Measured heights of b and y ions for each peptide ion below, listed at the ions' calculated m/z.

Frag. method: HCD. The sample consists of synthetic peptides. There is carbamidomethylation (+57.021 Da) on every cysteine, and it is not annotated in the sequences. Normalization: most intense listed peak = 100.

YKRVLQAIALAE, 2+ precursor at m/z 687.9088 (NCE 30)
148.060	16	y1
219.098	39	y2
332.182	8	y3
394.742	2	b6(2+)
403.219	5	y4
430.261	19	b7(2+)
448.267	3	b3
486.803	39	b8(2+)
516.303	1	y5
522.322	100	b9(2+)
547.335	2	b4
578.864	36	b10(2+)
606.377	1	y11(2+)
614.382	17	b11(2+)
660.419	5	b5
788.478	10	b6
859.515	17	b7
972.599	24	b8
1043.636	38	b9
1083.652	2	y10
1156.720	15	b10
1227.757	3	b11

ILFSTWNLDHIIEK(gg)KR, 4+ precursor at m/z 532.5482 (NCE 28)
175.119	7	y1
227.175	61	b2
346.545	4	y7(3+)
519.314	15	y7(2+)
522.623	7	y11(3+)
556.306	20	y12(3+)
576.828	20	y8(2+)
585.316	36	y13(3+)
633.370	26	y9(2+)
634.339	100	y14(3+)
672.034	13	y15(3+)
674.394	13	y4
690.391	67	y10(2+)
783.431	75	y11(2+)
787.478	17	y5
833.955	60	y12(2+)
877.471	76	y13(2+)
951.005	6	y14(2+)
1037.621	4	y7

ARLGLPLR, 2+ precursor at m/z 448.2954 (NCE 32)
175.119	100	y1
228.146	17	b2
256.171	2	b5(2+)
288.203	3	y2
304.698	25	b6(2+)
385.256	46	y3
398.251	6	b4
412.777	7	y7(2+)
498.340	6	y4
511.335	81	b5
555.361	60	y5
608.388	5	b6
668.445	82	y6
721.472	38	b7

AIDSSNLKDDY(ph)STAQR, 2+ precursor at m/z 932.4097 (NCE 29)
175.119	16	y1
185.128	12	b2
300.155	7	b3
303.178	14	y2
374.215	7	y3
475.262	4	y4
562.294	12	y5
588.262	16	b6
695.804	17	y11(2+)
701.346	31	b7
739.320	24	y12(2+)
782.836	100	y13(2+)
805.324	28	y6
840.349	70	y14(2+)
896.891	7	y15(2+)
920.351	22	y7
944.468	5	b9
1035.378	78	y8
1059.495	15	b10
1163.473	64	y9
1276.557	25	y10
1302.525	5	b11
1390.600	13	y11

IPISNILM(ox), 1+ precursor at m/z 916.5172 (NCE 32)
166.053	10	y1
211.144	26	b2
279.137	31	y2
324.228	11	b3
392.221	4	y3
411.260	8	b4
506.264	3	y4
525.303	100	b5
593.296	3	y5
638.387	73	b6
751.471	14	b7
803.433	14	y7